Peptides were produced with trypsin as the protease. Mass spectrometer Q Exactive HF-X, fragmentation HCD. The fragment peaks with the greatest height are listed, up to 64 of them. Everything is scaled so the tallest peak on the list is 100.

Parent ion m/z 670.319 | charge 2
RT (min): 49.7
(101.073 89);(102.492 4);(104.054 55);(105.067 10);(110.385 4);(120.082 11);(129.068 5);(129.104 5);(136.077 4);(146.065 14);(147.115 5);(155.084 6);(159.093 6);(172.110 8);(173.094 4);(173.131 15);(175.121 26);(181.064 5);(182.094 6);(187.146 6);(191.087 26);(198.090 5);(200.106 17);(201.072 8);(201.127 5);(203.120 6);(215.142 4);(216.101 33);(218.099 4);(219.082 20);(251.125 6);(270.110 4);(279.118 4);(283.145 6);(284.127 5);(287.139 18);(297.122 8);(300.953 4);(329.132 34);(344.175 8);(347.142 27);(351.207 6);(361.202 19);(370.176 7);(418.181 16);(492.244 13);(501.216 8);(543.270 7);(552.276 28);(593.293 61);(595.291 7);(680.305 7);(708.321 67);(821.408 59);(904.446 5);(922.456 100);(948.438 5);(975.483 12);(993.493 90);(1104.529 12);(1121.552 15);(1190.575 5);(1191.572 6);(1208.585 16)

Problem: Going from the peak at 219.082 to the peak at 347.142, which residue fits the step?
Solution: The distance between the peaks is 128.060, which fits the residue mass of glutamine (Q), 128.059.

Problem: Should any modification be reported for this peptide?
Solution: No.

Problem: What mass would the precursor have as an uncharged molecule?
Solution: 1338.623 Da, found by subtracting 1.00728 from the m/z and multiplying the difference by 2.

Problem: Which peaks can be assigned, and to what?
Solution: Q immonium at 101.07 | M immonium at 104.05 | AT-H2O internal at 155.08 | W immonium at 159.09 | QA-CO internal at 172.11 | AT internal at 173.09 | y1 at 175.12 | TL-CO internal at 187.15 | a2 at 191.09 | SQ-H2O internal at 198.09 | QA internal at 200.11 | b2-H2O at 201.07 | TL internal at 215.14 | SQ internal at 216.10 | b2 at 219.08 | SQA internal at 287.14 | b3-H2O at 329.13 | y2-NH3 at 344.18 | b3 at 347.14 | y2 at 361.20 | b4 at 418.18 | y3 at 492.24 | b5-H2O at 501.22 | y9-H2O++ at 552.28 | y4 at 593.29 | y5 at 708.32 | y6 at 821.41 | y7-H2O at 904.45 | y7 at 922.46 | y8-H2O at 975.48 | y8 at 993.49 | y9-NH3 at 1104.53 | y9 at 1121.55 | y10-H2O at 1190.58 | y10-H2O isotope at 1191.57 | y10 at 1208.59

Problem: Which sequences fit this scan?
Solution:
1. MSQATLDTMWR (99%)

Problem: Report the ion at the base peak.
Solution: The m/z 922.456 peak is y7, meaning the last 7 residues (TLDTMWR), charge 1+.

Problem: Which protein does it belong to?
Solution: M3 family oligoendopeptidase (KII88_02230, A0AB35FXK4, Leuconostoc gelidum), residues 258 to 268; the same sequence is also encoded elsewhere (other genes: 1).

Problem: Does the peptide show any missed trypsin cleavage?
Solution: No.